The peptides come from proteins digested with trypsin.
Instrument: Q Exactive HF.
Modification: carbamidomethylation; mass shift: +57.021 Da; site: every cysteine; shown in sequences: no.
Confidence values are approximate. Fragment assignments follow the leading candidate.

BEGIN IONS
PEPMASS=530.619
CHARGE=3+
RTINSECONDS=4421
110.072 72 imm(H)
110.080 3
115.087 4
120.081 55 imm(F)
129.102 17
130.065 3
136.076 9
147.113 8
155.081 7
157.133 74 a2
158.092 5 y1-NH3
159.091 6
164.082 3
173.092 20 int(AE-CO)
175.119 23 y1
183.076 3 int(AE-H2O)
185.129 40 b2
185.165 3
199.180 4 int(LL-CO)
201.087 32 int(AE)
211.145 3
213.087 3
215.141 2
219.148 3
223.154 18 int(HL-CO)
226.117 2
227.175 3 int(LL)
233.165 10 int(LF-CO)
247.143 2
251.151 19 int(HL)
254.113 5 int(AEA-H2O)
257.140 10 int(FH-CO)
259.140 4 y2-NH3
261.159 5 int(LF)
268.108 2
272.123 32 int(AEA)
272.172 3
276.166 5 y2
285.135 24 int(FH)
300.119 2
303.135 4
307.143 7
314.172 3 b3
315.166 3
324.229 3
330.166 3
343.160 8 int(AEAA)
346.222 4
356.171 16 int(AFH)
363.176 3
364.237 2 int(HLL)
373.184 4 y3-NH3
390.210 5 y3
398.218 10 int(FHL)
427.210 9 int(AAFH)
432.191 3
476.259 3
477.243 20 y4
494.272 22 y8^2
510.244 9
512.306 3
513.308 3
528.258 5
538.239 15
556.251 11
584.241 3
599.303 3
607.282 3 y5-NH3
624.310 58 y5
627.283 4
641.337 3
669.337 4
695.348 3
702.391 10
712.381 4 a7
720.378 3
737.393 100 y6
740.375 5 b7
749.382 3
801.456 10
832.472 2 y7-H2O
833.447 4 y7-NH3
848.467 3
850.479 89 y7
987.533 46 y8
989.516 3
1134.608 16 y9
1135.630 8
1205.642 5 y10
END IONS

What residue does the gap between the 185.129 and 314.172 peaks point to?
Gap: 129.043 | Match: glutamate (E) | Residue mass: 129.043

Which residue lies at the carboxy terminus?
R, that is, arginine.

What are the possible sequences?
LAEAAFHLLFSNTR (0.99)

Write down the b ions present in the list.
b2, b3 and b7.

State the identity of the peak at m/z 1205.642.
m/z 1205.642 is due to y10, that is, the last 10 residues (AFHLLFSNTR), charge 1+.